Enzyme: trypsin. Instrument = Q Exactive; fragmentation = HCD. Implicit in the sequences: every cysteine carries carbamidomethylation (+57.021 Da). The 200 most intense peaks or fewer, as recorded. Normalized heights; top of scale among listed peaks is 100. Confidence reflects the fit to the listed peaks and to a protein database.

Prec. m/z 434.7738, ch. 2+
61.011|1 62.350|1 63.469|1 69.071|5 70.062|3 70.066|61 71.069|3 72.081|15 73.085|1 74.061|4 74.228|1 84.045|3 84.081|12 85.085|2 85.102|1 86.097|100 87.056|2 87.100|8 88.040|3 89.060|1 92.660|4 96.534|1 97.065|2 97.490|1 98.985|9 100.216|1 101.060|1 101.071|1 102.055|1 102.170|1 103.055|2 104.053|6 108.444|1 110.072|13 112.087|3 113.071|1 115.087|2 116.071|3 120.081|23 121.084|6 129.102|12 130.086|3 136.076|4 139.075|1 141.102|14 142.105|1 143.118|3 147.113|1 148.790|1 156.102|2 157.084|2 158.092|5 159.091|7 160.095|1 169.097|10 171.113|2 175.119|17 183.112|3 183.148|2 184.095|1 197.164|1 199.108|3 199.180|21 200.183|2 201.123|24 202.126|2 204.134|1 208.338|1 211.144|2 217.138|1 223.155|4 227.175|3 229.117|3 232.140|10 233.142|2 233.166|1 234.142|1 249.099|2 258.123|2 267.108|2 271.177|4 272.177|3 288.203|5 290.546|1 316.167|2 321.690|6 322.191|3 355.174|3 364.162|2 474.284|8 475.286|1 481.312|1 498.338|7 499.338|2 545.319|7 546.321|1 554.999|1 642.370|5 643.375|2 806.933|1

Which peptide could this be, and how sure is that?
1. LLPAWIR [0.99]

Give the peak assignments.
86.10	imm L/I
70.07	imm P
199.18	a2
175.12	y1
141.10	int. PA-CO
169.10	int. PA
87.10	imm L/I iso1
474.28	y3
159.09	imm W
545.32	y4
321.69	y5(2+)
642.37	y5
158.09	y1-NH3
288.20	y2
271.18	y2-NH3
355.17	int. PAW
227.18	b2
322.19	y5(2+) iso1
112.09	imm R-NH3
71.07	imm P iso1
258.12	int. AW
200.18	a2 iso1
211.14	int. LP
643.38	y5 iso1
183.15	int. LP-CO
546.32	y4 iso1
475.29	y3 iso1
142.11	int. PA-CO iso1
160.10	imm W iso1

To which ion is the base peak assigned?
For m/z 86.097, the assignment is imm L/I: the immonium ion of leucine or isoleucine.

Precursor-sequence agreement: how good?
Calculation gives m/z 434.7738, hence an error of 0.0 ppm.